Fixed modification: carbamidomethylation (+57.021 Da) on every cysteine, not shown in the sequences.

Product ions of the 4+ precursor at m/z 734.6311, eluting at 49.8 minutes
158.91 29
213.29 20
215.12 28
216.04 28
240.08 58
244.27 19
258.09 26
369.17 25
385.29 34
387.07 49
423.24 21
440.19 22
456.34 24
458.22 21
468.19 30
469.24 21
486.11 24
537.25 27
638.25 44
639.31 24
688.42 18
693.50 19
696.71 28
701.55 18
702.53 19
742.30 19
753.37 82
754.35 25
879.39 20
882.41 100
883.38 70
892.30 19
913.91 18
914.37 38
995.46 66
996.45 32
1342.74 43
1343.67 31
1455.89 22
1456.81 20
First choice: EKEVPAKEKPSFELSGALLEDTNTFR
Assignment confidence: 90%
Competing matches: none found
PTMs: none | Mass error: -0.7 ppm | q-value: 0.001 | Source protein: Smad nuclear-interacting protein 1 (SNIP1, Q8TAD8) | Position in protein: 215-240 | Measured neutral mass: 2934.495 Da | Order taken from the database: E1-K2, P5-E8, K9-G16, T24-R26
Labelled peaks:
158.91 29 ?
213.29 20 ?
215.12 28 ?
216.04 28 ?
240.08 58 b2-H2O
244.27 19 ?
258.09 26 b2
369.17 25 b3-H2O
385.29 34 ?
387.07 49 b3
423.24 21 y3
440.19 22 ?
456.34 24 b8^2
458.22 21 a4
468.19 30 b4-H2O
469.24 21 ?
486.11 24 b4
537.25 27 y4
638.25 44 y5
639.31 24 ?
688.42 18 ?
693.50 19 ?
696.71 28 ?
701.55 18 ?
702.53 19 ?
742.30 19 ?
753.37 82 y6
754.35 25 y6+i
879.39 20 b16^2
882.41 100 y7
883.38 70 y7+i
892.30 19 ?
913.91 18 ?
914.37 38 b17^2
995.46 66 y8
996.45 32 y8+i
1342.74 43 a12
1343.67 31 ?
1455.89 22 ?
1456.81 20 ?

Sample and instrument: The sample was prepared from Homo sapiens. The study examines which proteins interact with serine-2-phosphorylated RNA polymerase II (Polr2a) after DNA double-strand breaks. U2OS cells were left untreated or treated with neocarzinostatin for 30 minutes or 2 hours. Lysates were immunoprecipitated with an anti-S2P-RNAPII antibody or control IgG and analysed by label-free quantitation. Experimental condition: strain: U2OS; material: cell lysate immunoprecipitate; treatment: neocarzinostatin; time: 30 min; antibody: S2P-RNAPII; extract: immunoprecipitation, on-bead digestion. Proteins were digested with trypsin. Acquired on Orbitrap Fusion Lumos with HCD. MS2 resolution: low (0.5 m/z tolerance).